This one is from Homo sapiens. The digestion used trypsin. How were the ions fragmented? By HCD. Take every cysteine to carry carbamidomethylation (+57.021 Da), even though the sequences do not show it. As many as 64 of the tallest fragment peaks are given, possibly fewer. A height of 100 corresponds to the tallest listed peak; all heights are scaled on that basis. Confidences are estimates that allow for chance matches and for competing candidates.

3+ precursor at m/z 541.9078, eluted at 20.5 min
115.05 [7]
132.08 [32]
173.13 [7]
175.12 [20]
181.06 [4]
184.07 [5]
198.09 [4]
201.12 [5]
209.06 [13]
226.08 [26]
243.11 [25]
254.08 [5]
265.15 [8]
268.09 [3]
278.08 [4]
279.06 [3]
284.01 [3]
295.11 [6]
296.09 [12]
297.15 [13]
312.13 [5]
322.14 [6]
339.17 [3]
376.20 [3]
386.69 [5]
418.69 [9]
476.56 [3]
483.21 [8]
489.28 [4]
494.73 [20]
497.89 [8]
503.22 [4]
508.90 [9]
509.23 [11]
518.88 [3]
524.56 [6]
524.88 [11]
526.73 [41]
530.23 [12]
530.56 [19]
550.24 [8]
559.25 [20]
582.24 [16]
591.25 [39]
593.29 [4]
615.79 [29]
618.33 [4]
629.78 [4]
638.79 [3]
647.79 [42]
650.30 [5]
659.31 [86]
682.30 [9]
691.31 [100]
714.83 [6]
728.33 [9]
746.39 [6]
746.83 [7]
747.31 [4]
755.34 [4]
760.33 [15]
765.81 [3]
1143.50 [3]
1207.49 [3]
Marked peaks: 175.12 [y1+], 593.29 [y4+], 297.15 [y4++], 418.69 [y6++], 483.21 [y7++], 526.73 [y8++], 591.25 [y9++], 647.79 [y10++], 691.31 [y11++], 755.34 [y12++], 243.11 [b2+], 659.31 [b6+], 265.15 [y4-CH4SO++], 386.69 [y6-CH4SO++], 494.73 [y8-CH4SO++], 559.25 [y9-CH4SO++], 582.24 [y9-H2O++], 615.79 [y10-CH4SO++], 638.79 [y10-H2O++], 682.30 [y11-H2O++], 746.83 [y12-NH3++], 226.08 [b2-NH3+], 312.13 [b3-H2O+], 173.13 [internal-SL-CO], 201.12 [internal-SL]
Best hit: NQSLESEQDM[Oxidation]RDR
Posterior probability: 0.99
Modified residues: oxidation on M10
Formula: C61H102N22O28S
Calculated monoisotopic mass: 1622.6955 Da
Intensity explained: 67%
Backbone bonds with an ion: 9 of 12
Source protein: Serine/threonine-protein phosphatase with EF-hands 1 (PPEF1, O14829)
Protein positions: 82-94
Neutral mass: 1622.702 Da
Order not fixed by the main ion series: Q8-D9, M10-D12